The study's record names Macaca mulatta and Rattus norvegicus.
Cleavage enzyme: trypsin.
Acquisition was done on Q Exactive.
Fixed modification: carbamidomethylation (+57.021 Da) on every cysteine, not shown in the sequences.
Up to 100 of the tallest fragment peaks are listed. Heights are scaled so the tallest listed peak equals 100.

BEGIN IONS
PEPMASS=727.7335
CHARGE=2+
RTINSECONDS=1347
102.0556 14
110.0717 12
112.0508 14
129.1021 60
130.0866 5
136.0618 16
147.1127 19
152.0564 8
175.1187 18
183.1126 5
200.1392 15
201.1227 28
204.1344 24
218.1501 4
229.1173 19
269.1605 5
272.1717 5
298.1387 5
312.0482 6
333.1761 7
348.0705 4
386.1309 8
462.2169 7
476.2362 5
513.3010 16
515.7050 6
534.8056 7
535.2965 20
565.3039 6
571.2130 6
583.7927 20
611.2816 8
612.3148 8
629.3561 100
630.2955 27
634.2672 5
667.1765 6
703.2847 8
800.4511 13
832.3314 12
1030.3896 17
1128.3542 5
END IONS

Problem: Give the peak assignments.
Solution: [(147.1127, "y1 +K"), (204.1344, "y2 +G"), (333.1761, "y3 +E"), (462.2169, "y4 +E"), (634.2672, "y6 +GD"), (229.1173, "b2 +VE"), (129.1021, "y1-H2O"), (130.0866, "y1-NH3"), (703.2847, "y7-H3PO4"), (832.3314, "y8-H3PO4"), (298.1387, "b3-H3PO4"), (201.1227, "a2"), (102.0556, "immonium E")]

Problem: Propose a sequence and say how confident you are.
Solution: VES[+79.9663]EES[+79.9663]GDEEGK
P(correct): 99%
Other possibilities: none found